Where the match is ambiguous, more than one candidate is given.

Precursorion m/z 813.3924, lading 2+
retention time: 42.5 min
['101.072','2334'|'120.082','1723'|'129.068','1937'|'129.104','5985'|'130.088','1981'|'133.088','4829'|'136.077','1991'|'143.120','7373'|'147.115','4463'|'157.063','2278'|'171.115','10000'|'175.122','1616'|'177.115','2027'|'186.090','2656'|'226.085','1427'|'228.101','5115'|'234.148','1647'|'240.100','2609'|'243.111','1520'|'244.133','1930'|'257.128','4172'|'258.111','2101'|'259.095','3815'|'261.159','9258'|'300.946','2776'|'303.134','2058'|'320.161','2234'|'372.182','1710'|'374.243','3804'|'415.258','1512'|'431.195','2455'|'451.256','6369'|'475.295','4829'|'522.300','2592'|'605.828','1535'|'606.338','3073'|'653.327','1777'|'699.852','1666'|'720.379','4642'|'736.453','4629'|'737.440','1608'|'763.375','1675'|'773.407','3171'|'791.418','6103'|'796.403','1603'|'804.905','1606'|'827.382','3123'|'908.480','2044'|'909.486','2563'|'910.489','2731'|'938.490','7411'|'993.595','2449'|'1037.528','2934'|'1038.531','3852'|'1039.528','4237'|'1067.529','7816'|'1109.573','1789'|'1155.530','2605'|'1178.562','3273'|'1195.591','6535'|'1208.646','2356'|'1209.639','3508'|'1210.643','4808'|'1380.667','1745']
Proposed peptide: SSAGQQEFANMTINK (prob. 99%)
Molecular formula: C67H108N20O25S
Bond coverage: 12 of 14
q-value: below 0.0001
Residues whose order the peaks leave open: S1-A3
Marked peaks: y(1) at 147.115; y(2) at 261.159; y(3) at 374.243; y(4) at 475.295; y(5) at 606.338; y(6) at 720.379; y(7) at 791.418; y(8) at 938.490; y(9) at 1067.529; y(10) at 1195.591; y(12) at 1380.667; b(4) at 303.134; b(5) at 431.195; y(1)-H2O at 129.104; y(1)-NH3 at 130.088; y(2)-NH3 at 244.133; y(7)-H2O at 773.407; y(10)-NH3 at 1178.562; y(11)-H2O++ at 653.327; b(2)-H2O at 157.063; b(3)-H2O at 228.101; internal-AGQ at 257.128; immonium Q at 101.072; immonium F at 120.082

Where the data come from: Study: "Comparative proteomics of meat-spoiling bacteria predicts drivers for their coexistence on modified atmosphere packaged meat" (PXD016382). Sample details: material: bacterial cells; medium: meat simulation medium; time: exponential growth phase. enzyme=trypsin. Mass spectrometer Q Exactive HF-X, fragmentation HCD.